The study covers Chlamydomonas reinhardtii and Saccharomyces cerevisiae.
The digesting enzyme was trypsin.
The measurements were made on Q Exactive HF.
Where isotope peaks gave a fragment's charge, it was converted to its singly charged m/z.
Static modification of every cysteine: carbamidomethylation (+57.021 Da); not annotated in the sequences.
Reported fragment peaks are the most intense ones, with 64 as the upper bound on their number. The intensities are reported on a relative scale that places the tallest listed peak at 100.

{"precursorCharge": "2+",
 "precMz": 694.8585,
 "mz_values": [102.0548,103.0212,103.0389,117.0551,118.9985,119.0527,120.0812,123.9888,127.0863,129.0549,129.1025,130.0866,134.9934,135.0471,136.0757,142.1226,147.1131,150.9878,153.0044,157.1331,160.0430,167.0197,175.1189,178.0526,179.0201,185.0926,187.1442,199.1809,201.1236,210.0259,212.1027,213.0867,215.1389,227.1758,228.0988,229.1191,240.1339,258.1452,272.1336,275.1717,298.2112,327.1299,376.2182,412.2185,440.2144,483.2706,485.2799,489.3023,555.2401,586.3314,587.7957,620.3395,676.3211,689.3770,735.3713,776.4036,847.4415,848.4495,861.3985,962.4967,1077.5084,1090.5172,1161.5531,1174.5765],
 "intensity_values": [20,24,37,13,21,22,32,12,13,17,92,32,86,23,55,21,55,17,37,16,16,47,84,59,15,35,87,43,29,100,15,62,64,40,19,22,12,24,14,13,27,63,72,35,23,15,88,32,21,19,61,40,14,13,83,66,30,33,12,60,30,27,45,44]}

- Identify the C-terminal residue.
  Lysine, written K.

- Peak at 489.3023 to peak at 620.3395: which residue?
  The gap equals 131.0372 and corresponds to methionine (M), which has a residue mass of 131.0405.

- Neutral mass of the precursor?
  1387.702 Da, i.e. (m/z − 1.00728) × 2.

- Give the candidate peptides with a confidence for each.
  LTPDNIDMITQK, probability 99%

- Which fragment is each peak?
  147.1131 (y(1)), 275.1717 (y(2)), 376.2182 (y(3)), 489.3023 (y(4)), 620.3395 (y(5)), 735.3713 (y(6)), 848.4495 (y(7)), 962.4967 (y(8)), 1174.5765 (y(10)), 587.7957 (y(10)++), 215.1389 (b(2)), 129.1025 (y(1)-H2O), 130.0866 (y(1)-NH3), 258.1452 (y(2)-NH3), 187.1442 (a(2)), 327.1299 (int(PDN)), 440.2144 (int(PDNI)), 555.2401 (int(PDNID))